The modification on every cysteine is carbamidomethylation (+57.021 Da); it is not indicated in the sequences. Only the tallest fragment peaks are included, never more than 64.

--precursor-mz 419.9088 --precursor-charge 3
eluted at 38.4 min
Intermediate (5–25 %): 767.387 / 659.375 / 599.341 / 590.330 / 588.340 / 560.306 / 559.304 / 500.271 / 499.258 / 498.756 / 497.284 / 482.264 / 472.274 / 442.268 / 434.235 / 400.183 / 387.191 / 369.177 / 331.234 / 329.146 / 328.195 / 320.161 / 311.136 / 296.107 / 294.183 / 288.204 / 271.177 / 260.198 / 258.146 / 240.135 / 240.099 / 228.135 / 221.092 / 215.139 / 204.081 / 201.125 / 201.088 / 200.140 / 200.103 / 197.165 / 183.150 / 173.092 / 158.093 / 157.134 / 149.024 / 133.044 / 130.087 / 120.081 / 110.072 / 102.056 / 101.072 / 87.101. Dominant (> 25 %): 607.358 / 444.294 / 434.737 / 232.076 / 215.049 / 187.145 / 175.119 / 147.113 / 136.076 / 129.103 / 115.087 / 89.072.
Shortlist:
1. KEELVAEQALK - 50%
2. KEELVAEQAIK - 50%
Leucine and isoleucine cannot be told apart here.
Precursor neutral mass: 1256.705 Da
Peak identities under the best match:
147.113 → y1
260.198 → y2
331.234 → y3
588.340 → y5
659.375 → y6
258.146 → b2
387.191 → b3
500.271 → b4
599.341 → b5
129.103 → y1-H2O
130.087 → y1-NH3
442.268 → y4-NH3
240.135 → b2-H2O
369.177 → b3-H2O
482.264 → b4-H2O
101.072 → Imm-Q
102.056 → Imm-E

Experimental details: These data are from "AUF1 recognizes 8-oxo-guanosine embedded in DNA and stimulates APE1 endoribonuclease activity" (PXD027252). The sample is from Homo sapiens. The sample was digested using trypsin. Acquisition details: instrument Q Exactive, fragmentation HCD.